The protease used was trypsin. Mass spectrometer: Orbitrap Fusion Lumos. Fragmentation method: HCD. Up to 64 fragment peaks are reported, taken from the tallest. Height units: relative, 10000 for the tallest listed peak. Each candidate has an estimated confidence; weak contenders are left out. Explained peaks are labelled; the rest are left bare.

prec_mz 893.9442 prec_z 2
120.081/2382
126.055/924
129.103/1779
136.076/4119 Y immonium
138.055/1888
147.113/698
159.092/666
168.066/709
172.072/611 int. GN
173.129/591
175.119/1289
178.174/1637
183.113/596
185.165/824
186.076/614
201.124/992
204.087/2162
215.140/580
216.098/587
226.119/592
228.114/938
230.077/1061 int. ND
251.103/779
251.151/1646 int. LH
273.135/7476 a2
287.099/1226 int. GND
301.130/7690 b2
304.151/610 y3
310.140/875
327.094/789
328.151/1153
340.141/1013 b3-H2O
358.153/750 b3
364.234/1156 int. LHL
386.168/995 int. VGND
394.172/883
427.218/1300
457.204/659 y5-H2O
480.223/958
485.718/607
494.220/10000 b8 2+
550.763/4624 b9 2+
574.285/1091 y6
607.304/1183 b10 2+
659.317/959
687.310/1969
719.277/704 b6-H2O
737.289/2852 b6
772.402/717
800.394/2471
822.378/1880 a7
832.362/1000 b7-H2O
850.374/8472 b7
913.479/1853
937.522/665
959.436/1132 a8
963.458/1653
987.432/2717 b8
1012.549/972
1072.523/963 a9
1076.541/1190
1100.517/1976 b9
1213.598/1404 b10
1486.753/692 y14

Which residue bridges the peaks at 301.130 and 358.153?
A difference of 57.023 is observed; it matches glycine (G), residue mass 57.021.

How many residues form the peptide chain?
16 amino acid residues.

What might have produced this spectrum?
1. HYGYTDLHLLVGNDGL (99%)

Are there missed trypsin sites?
Zero.

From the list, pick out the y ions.
y3, y6 and y14.

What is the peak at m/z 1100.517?
The peak at m/z 1100.517 is the ion b9, which here means the first 9 residues (HYGYTDLHL), charge 1+.

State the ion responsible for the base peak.
That peak, m/z 494.220, is b8 2+: the first 8 residues (HYGYTDLH), charge 2+.